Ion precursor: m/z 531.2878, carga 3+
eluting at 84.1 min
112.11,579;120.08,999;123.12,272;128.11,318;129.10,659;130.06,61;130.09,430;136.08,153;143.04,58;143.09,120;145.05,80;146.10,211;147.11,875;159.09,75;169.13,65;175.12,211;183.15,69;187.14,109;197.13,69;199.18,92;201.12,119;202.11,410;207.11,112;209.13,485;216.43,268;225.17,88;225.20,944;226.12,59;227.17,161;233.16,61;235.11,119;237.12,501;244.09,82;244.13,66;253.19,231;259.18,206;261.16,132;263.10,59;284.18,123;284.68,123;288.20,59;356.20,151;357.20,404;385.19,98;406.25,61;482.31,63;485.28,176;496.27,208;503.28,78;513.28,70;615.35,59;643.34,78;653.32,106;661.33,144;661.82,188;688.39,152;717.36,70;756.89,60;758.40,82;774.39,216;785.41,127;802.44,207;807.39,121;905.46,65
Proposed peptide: [Delta:H(2)C(2)]-LLQDFFNGKELNK
Posterior probability: 85%
Calculated monoisotopic mass: 1590.8406 Da | Intensity explained: 50% | Bonds covered: 8 of 12 | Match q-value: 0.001 | Stretches of unproven order: L1-L2, Q3-D4, G8-K9, E10-L11
Peak annotations:
112.11,579 [a1];120.08,999 [Imm-F];123.12,272 [?];128.11,318 [?];129.10,659 [y1-H2O];130.06,61 [?];130.09,430 [y1-NH3];136.08,153 [?];143.04,58 [?];143.09,120 [?];145.05,80 [?];146.10,211 [?];147.11,875 [y1];159.09,75 [?];169.13,65 [?];175.12,211 [?];183.15,69 [?];187.14,109 [?];197.13,69 [?];199.18,92 [?];201.12,119 [?];202.11,410 [?];207.11,112 [?];209.13,485 [?];216.43,268 [?];225.17,88 [?];225.20,944 [a2];226.12,59 [?];227.17,161 [?];233.16,61 [?];235.11,119 [internal DF-CO];237.12,501 [?];244.09,82 [internal QD];244.13,66 [y2-NH3];253.19,231 [b2];259.18,206 [?];261.16,132 [y2];263.10,59 [internal DF];284.18,123 [?];284.68,123 [?];288.20,59 [?];356.20,151 [?];357.20,404 [?];385.19,98 [?];406.25,61 [?];482.31,63 [?];485.28,176 [?];496.27,208 [b4];503.28,78 [y4];513.28,70 [?];615.35,59 [a5];643.34,78 [b5];653.32,106 [?];661.33,144 [y11-H2O(2+)];661.82,188 [y11-NH3(2+)];688.39,152 [y6];717.36,70 [?];756.89,60 [?];758.40,82 [?];774.39,216 [?];785.41,127 [y7-NH3];802.44,207 [y7];807.39,121 [?];905.46,65 [?]

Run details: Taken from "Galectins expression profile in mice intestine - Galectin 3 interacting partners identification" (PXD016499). Taxonomy: Mus musculus. The sample: strain: C57BL/6; material: jejunum enterocytes. The sample was digested using trypsin. MS/MS fragmentation: HCD.